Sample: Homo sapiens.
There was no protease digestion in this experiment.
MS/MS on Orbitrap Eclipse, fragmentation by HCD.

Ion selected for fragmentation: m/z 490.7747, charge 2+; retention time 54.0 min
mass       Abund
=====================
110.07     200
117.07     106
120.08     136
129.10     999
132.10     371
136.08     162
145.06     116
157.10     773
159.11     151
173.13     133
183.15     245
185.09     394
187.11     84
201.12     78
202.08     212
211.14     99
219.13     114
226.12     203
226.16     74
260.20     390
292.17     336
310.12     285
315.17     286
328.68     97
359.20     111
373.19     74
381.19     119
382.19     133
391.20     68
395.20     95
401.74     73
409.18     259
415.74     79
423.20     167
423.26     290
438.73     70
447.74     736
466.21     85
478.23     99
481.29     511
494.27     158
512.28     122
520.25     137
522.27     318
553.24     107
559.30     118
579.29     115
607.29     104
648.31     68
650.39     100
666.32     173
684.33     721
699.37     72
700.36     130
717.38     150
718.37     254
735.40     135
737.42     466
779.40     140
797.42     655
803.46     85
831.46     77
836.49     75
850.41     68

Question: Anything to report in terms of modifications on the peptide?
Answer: No modification to report.

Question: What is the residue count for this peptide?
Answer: The peptide has 9 residues.

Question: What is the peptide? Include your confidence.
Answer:
#1 GSVSNIYKL	0.99

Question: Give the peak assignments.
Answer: {"132.10": "y1", "260.20": "y2", "423.26": "y3", "650.39": "y5", "737.42": "y6", "836.49": "y7", "145.06": "b2", "226.12": "b3-H2O", "117.07": "a2", "136.08": "imm. Y"}
Likely also present: SPLGDHVGSL/2 at m/z 491.25, with b2 185.09, y2 219.13, y5 512.28, b6 607.29, y7 684.33, y8 797.42